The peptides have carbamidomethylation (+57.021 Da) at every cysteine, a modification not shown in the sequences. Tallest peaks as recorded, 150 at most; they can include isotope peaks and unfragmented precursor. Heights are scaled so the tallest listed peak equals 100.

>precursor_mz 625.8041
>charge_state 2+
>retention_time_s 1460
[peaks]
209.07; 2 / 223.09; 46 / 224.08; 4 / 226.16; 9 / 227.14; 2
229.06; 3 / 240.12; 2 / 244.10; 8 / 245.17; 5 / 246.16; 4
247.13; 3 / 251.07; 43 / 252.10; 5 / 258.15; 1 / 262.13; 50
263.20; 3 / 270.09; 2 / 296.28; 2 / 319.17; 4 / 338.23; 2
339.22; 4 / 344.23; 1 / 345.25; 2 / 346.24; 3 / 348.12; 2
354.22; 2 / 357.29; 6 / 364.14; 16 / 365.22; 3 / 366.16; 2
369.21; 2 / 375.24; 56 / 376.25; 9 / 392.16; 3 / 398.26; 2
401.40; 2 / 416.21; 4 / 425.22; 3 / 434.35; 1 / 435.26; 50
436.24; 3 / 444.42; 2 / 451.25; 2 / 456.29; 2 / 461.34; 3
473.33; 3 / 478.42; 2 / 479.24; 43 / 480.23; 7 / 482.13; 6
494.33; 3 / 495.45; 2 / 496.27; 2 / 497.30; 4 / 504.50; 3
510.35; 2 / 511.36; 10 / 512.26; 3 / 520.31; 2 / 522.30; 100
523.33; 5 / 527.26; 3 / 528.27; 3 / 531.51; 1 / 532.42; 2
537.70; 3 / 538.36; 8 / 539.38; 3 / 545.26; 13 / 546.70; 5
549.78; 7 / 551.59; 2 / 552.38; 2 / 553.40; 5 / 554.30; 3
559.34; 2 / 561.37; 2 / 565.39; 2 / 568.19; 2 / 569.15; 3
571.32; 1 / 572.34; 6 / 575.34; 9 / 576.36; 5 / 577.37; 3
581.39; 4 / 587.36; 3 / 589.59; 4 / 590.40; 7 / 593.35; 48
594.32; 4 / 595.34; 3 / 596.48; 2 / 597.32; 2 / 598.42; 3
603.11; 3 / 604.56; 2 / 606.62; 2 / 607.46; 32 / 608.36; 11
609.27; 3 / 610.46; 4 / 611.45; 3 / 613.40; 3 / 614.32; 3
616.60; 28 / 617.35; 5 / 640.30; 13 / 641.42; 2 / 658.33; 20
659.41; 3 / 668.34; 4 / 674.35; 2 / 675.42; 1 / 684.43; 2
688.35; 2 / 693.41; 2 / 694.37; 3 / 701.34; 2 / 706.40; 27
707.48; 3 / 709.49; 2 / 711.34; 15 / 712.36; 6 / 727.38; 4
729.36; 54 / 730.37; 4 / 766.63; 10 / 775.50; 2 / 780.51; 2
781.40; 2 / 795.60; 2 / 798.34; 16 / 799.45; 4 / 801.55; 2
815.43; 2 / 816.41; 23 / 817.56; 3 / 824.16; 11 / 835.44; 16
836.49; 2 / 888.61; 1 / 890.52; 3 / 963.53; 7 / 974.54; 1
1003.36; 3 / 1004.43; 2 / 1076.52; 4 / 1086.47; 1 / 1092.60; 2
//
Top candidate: ASEQELASPYR
Reliability: 0.99
Molecular formula: C53H83N15O20
Theoretical neutral mass: 1249.5939 Da
Precursor error: -0.2 ppm
Intensity explained: 42%
Bonds covered: 7 of 10
Source protein: Uncharacterized MFS-type transporter Rv2994 (Rv2994, P9WJW7)
Position in protein: 198-208
Precursor neutral mass: 1249.594 Da
Matched peaks:
270.09 b3-H2O
416.21 b4
435.26 y3
436.24 y3 isotope
522.30 y4
523.33 y4 isotope
527.26 b5-H2O
545.26 b5
575.34 y5-H2O
593.35 y5
594.32 y5 isotope
616.60 parent-H2O^2
640.30 b6-H2O
641.42 b6-H2O isotope
658.33 b6
659.41 b6 isotope
706.40 y6
707.48 y6 isotope
711.34 b7-H2O
729.36 b7
730.37 b7 isotope
798.34 b8-H2O
816.41 b8
817.56 b8 isotope
835.44 y7
836.49 y7 isotope
963.53 y8
1076.52 b10

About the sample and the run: Material from Mycobacterium tuberculosis variant bovis BCG was analysed. Conditions of this sample: strain: BCG; material: membrane vesicles; extract: SDS-PAGE in-gel tryptic digest. Digestion protease: trypsin. The spectra were recorded on LTQ Orbitrap Velos Pro. Fragment tolerance: 0.5 m/z.